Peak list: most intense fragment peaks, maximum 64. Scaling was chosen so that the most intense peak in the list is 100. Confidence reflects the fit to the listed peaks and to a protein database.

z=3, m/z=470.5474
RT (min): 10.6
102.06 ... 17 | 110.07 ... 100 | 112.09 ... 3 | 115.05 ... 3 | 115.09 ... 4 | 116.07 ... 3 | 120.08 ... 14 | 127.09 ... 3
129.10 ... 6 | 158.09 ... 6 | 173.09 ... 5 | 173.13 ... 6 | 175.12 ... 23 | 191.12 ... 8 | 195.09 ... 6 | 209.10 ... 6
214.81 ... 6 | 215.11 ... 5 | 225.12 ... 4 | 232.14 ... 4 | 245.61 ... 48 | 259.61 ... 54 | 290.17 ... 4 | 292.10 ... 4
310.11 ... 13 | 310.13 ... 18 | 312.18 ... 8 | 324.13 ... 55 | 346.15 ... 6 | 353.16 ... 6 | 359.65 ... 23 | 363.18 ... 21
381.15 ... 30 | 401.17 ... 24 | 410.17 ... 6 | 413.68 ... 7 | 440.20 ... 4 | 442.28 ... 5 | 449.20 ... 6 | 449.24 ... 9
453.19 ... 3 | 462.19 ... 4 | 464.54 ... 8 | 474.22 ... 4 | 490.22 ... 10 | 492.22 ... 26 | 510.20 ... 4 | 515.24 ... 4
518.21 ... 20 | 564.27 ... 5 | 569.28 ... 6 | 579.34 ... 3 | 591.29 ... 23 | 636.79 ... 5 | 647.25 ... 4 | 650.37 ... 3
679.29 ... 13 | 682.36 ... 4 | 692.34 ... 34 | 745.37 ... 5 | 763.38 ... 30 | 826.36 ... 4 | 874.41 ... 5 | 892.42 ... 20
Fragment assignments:
mz,ion
175.12,y1
232.14,y2
363.18,y3
492.22,y4
591.29,y5
692.34,y6
763.38,y7
892.42,y8
515.24,y9^2
636.79,y12^2
195.09,b2
310.11,b3
381.15,b4
518.21,b5
259.61,b5^2
647.25,b6
324.13,b6^2
359.65,b7^2
410.17,b8^2
158.09,y1-NH3
215.11,y2-NH3
346.15,y3-NH3
474.22,y4-H2O
745.37,y7-H2O
874.41,y8-H2O
292.10,b3-H2O
401.17,b8-H2O^2
353.16,a4
490.22,a5
464.54,p-H2O^3
173.09,int(AT)
209.10,int(AH)
102.06,immonium E
110.07,immonium H
112.09,immonium R-NH3
Assignment: HGDAHEATVEMGR
Confidence: 99%
Modifications: none
Monoisotopic mass: 1408.6154 Da
Explained intensity: 74%
Bonds covered: 12 of 12
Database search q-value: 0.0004
Protein match: Diaminopimelate epimerase (dapF, A0A0S4KPH0)
Residues: 113-125
Neutral mass: 1408.620 Da
Residues whose order the peaks leave open: none

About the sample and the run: Species sampled: Candidatus Nitrospira inopinata. The peptides come from proteins digested with trypsin. MS/MS on Q Exactive HF, fragmentation by HCD.